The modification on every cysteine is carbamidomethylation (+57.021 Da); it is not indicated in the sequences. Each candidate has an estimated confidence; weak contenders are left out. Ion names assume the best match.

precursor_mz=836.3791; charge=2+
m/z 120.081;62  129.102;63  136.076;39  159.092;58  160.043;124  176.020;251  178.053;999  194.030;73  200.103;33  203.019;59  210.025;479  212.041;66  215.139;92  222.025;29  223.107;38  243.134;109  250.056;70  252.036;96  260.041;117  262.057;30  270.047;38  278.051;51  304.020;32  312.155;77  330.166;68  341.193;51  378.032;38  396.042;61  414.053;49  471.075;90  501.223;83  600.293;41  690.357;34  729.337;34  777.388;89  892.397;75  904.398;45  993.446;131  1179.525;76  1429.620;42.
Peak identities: 341.193 (y3); 501.223 (y4); 600.293 (y5); 729.337 (y6); 892.397 (y7); 993.446 (y8); 1179.525 (y9); 1429.620 (y11); 243.134 (b2); 330.166 (b3); 129.102 (y1-18); 312.155 (b3-18); 215.139 (a2); 136.076 (Imm-Y); 159.092 (Imm-W)
Best candidate: IESYWTYEVCHGK (99%)
PTMs: only the fixed ones
Mass error: +2.2 ppm
Bond coverage: 9 of 12
Protein match: Endoplasmic reticulum lectin 1 (ERLEC1, Q96DZ1)
Position in protein: 117-129
Protein's organism: Homo sapiens
Precursor neutral mass: 1670.744 Da
Order taken from the database: I1-E2, H11-K13

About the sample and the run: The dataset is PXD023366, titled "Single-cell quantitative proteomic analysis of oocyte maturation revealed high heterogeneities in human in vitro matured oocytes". Origin (species): Homo sapiens. Digestion enzyme: trypsin. Measured on Q Exactive HF (HCD).